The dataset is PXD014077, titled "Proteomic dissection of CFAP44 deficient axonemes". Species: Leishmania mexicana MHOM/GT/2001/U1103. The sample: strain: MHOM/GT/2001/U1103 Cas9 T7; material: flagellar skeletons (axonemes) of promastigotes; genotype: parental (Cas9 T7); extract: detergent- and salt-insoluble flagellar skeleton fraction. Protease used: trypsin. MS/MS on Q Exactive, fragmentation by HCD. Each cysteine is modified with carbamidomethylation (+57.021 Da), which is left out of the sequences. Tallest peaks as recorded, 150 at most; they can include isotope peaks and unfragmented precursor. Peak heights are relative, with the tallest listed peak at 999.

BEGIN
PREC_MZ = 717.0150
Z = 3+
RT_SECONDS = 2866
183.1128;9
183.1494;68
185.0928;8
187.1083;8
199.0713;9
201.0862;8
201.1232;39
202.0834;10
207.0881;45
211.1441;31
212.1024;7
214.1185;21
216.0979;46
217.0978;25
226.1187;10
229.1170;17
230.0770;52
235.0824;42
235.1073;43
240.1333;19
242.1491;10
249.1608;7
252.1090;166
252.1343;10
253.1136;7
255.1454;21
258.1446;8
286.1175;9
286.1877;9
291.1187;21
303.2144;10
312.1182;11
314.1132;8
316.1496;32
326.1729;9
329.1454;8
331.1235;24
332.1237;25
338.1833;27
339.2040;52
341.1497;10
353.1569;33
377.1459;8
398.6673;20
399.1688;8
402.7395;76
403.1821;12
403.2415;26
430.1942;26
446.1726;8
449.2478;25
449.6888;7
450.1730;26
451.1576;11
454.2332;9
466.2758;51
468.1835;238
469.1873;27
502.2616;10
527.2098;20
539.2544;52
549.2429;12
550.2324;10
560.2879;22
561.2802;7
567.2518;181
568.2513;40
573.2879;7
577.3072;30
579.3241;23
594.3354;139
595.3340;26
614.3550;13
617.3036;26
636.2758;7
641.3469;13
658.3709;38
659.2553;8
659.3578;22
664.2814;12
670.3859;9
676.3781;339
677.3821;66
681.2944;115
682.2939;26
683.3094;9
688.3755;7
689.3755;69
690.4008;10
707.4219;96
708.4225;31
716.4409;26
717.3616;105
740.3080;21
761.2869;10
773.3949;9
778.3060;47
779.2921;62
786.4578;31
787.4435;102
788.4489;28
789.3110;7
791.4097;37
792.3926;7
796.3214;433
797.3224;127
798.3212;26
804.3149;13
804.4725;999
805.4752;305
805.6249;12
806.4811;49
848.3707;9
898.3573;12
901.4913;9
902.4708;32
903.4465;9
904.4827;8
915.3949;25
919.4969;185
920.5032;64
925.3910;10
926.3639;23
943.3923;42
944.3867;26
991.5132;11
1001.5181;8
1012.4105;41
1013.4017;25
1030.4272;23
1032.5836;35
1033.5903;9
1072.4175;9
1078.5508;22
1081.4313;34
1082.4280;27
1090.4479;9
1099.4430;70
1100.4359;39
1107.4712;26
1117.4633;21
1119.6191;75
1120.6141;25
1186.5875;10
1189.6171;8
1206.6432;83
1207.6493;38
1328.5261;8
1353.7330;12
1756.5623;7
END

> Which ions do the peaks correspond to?
y2 +RK = 303.2144, y3 +Y = 466.2758, y4 +Q = 594.3354, y5 +L = 707.4219, y6 +P = 804.4725, y6(2+) = 402.7395, y7 +D = 919.4969, y8 +I = 1032.5836, y9 +S = 1119.6191, y10 +S = 1206.6432, b2 +HN = 252.1090, b3 +T = 353.1569, b4 +D = 468.1835, b5 +V = 567.2518, b6 +N = 681.2944, b6(2+) = 341.1497, b7 +D = 796.3214, b7(2+) = 398.6673, b8 +F = 943.3923, b9 +S = 1030.4272, b10 +S = 1117.4633, y2-NH3 = 286.1877, y3-NH3 = 449.2478, y4-NH3 = 577.3072, y5-NH3 = 690.4008, y6-NH3 = 787.4435, y7-H2O = 901.4913, y7-NH3 = 902.4708, y10-NH3 = 1189.6171, b2-NH3 = 235.0824, b4-H2O = 450.1730, b4-NH3 = 451.1576, b5-H2O = 549.2429, b5-NH3 = 550.2324, b7-H2O = 778.3060, b7-NH3 = 779.2921, b8-H2O = 925.3910, b8-NH3 = 926.3639, b9-H2O = 1012.4105, b9-NH3 = 1013.4017, b10-H2O = 1099.4430, b12-NH3 = 1328.5261, b16-NH3(2+) = 915.3949, a5 = 539.2544, int SI-H2O = 183.1128, int PL-CO = 183.1494, int SI = 201.1232, int ND-CO = 202.0834, int PL = 211.1441, int VN = 214.1185, int NT = 216.0979, int FS-H2O = 217.0978, int ID = 229.1170, int ND = 230.0770, int FS = 235.1073, int LQ = 242.1491, int TDV = 316.1496, int IDP = 326.1729, int DVN = 329.1454, int NTD = 331.1235, int PLQ = 339.2040, int NDF = 377.1459, int SSID = 403.1821, int NTDV = 430.1942, int DPLQ = 454.2332, int PLQYR = 658.3709, b2 M+1 = 253.1136, b7(2+) M+1 = 399.1688, y6(2+) M+1 = 403.2415, b4 M+1 = 469.1873, b5 M+1 = 568.2513, y4 M+1 = 595.3340, b6 M+1 = 682.2939, y5 M+1 = 708.4225, y6-NH3 M+1 = 788.4489, b7 M+1 = 797.3224, b7 M+2 = 798.3212, y6 M+1 = 805.4752, y6 M+2 = 806.4811, y7 M+1 = 920.5032, y8 M+1 = 1033.5903, y9 M+1 = 1120.6141, y10 M+1 = 1207.6493

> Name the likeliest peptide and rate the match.
HNTDVNDFSSIDPLQYRK 99%